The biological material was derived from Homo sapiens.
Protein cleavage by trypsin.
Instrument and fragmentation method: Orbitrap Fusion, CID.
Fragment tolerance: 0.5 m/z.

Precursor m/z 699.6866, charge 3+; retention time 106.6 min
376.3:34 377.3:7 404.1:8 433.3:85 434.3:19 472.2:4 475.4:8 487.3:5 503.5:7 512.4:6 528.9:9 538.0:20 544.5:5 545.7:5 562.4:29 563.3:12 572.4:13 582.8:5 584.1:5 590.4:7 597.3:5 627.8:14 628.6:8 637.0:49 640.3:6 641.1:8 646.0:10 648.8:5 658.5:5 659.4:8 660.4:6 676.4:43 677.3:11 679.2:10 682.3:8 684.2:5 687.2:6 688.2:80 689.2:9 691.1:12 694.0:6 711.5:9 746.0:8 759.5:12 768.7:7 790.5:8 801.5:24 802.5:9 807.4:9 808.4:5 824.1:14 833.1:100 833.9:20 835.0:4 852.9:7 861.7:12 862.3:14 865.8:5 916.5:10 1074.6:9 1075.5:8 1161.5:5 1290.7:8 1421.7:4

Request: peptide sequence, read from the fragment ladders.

The precursor is at m/z 699.6866, its charge is 3+, and its neutral mass is 2096.038 Da.

y ladder as read from the C-terminus, with water plus a proton (19.018) as the base:
y1 376.3: +357.3 = K(+229.16)
y2 433.3: +57.0 = G
y3 562.4: +129.1 = E
y4 676.4: +114.0 = N
y5 807.4: +131.0 = M
End of the y ladder to MH+: 1289.6 = a gap, not read here

b series, reading in from the N-terminus, initial value a proton (1.007):
b ion 688.2: +687.2 = perhaps K(+229.16) + T, after taking off the terminal +229.16 (order unknown)
b ion 801.5: +113.3 = L/I
b ion 916.5: +115.0 = D
b ion 1074.6: +158.1 = perhaps A + S, or G + T (order unknown)
b ion 1161.5: +86.9 = S
b ion 1290.7: +129.2 = E
b ion 1421.7: +131.0 = M

Together the steps give <687.2>LD<158.1>SEMNEGK[TMT6plex], with each open stretch written as its mass. Read L as L or I.

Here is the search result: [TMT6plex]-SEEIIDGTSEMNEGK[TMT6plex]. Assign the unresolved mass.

- [TMT6plex]-SEEI: calculated 687.364, observed 687.2
- GT: calculated 158.069, observed 158.1
Its calculated mass is 2096.035 Da, and the precursor gives 2096.038.

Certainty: confident
Assigned peaks: 376.3: y1+ | 377.3: y1+ iso1 | 404.1: y5++ | 433.3: y2+ | 434.3: y2+ iso1 | 487.3: b7++ | 512.4: y7++ | 528.9: b8-H2O++ | 538.0: b8++ | 562.4: y3+ | 563.3: y3+ iso1 | 572.4: b9-H2O++ | 637.0: b10-H2O++ | 646.0: b10++ | 648.8: y10++ | 658.5: y4-H2O+ | 659.4: y4-NH3+ | 676.4: y4+ | 677.3: y4+ iso1 | 688.2: b4+ | 689.2: b4+ iso1 | 711.5: b11++ | 759.5: b12-H2O++ | 790.5: y5-NH3+ | 801.5: b5+ | 802.5: b5+ iso1 | 807.4: y5+ | 808.4: y5+ iso1 | 824.1: b13-H2O++ | 833.1: b13++ | 861.7: b14++ | 916.5: b6+ | 1074.6: b8+ | 1161.5: b9+ | 1290.7: b10+ | 1421.7: b11+